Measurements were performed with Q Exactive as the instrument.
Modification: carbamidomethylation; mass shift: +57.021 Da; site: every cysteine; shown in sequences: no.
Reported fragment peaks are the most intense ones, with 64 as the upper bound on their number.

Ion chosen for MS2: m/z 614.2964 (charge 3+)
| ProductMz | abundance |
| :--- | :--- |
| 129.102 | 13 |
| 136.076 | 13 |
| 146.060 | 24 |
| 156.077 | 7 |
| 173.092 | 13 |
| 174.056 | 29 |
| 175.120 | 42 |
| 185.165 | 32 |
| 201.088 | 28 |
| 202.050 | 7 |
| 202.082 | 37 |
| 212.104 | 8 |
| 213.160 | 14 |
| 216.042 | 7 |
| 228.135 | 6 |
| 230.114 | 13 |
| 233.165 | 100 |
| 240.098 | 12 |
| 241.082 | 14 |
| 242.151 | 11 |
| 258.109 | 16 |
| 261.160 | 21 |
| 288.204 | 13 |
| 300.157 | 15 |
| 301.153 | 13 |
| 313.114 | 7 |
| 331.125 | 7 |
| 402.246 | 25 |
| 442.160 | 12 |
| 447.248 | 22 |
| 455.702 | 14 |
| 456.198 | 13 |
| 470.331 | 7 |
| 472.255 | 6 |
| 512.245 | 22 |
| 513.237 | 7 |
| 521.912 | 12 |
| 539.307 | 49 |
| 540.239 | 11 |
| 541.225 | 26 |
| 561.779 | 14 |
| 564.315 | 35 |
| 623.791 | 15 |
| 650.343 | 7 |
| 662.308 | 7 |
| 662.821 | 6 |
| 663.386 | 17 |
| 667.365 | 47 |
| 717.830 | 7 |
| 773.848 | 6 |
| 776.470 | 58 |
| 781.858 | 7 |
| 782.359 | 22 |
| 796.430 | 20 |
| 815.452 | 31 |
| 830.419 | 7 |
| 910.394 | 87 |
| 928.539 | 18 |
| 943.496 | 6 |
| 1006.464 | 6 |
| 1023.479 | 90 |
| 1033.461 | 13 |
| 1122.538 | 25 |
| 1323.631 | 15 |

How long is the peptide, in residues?
Its length is 14 residues.

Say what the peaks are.
y1 at 175.120 | y2 at 288.204 | y3 at 402.246 | y4 at 539.307 | y5 at 667.365 | y6 at 910.394 | y6^2 at 455.702 | y7 at 1023.479 | y7^2 at 512.245 | y8^2 at 561.779 | y10 at 1323.631 | b2 at 261.160 | y5-NH3 at 650.343 | y11-H2O^2 at 717.830 | y12-H2O^2 at 781.858 | y12-NH3^2 at 782.359 | a2 at 233.165 | VL-CO internal at 185.165 | SN internal at 202.082 | VL internal at 213.160 | NL internal at 228.135 | QE-CO internal at 230.114 | QE-H2O internal at 240.098 | LQ internal at 242.151 | QE internal at 258.109 | SNV internal at 301.153 | ESN-H2O internal at 313.114 | ESN internal at 331.125 | VLY(+79.97) internal at 456.198 | imm(Y) at 136.076 | imm(Y(ph)) at 216.042

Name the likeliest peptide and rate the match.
{"FLQESNVLY(+79.97)QHNLR": "99%"}

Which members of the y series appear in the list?
y1, y2, y3, y4, y5, y6, y7, y8 and y10.